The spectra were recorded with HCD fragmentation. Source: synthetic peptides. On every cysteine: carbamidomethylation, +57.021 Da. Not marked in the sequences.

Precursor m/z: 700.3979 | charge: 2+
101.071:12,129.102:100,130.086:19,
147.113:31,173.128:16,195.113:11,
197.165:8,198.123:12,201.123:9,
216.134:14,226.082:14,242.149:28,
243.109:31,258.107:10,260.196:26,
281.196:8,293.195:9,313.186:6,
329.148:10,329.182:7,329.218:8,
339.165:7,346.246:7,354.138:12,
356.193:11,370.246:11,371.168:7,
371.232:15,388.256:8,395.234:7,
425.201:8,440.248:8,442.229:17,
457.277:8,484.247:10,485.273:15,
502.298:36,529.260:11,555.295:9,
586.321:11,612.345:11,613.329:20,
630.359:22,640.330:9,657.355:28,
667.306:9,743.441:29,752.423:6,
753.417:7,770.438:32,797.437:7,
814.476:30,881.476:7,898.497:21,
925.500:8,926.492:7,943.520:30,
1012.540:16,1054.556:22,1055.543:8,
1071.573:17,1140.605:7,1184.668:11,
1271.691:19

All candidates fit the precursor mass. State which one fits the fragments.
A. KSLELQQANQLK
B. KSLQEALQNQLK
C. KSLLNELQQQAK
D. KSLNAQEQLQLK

B, i.e. KSLQEALQNQLK.

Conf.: very high, 99%
Fragment matches: 101.07 (imm. Q) | 129.10 (y1-H2O+) | 130.09 (y1-NH3+) | 147.11 (y1+) | 173.13 (SL-CO internal) | 198.12 (b2-H2O+) | 201.12 (SL internal) | 216.13 (b2+) | 242.15 (LQ internal) | 243.11 (QN internal) | 258.11 (QE internal) | 260.20 (y2+) | 313.19 (ALQ internal) | 329.15 (QEA internal) | 329.18 (b6++) | 329.22 (b3+) | 356.19 (LQN internal) | 370.25 (y3-H2O+) | 371.17 (QNQ internal) | 371.23 (y3-NH3+) | 388.26 (y3+) | 440.25 (b4-NH3+) | 442.23 (LQEA internal) | 457.28 (b4+) | 484.25 (LQNQ internal) | 485.27 (y4-NH3+) | 502.30 (y4+) | 586.32 (b5+) | 613.33 (y5-NH3+) | 630.36 (y5+) | 640.33 (b6-NH3+) | 657.36 (b6+) | 743.44 (y6+) | 752.42 (b7-H2O+) | 753.42 (b7-NH3+) | 770.44 (b7+) | 814.48 (y7+) | 881.48 (b8-NH3+) | 898.50 (b8+) | 925.50 (y8-H2O+) | 926.49 (y8-NH3+) | 943.52 (y8+) | 1012.54 (b9+) | 1054.56 (y9-NH3+) | 1071.57 (y9+) | 1140.61 (b10+) | 1184.67 (y10+) | 1271.69 (y11+)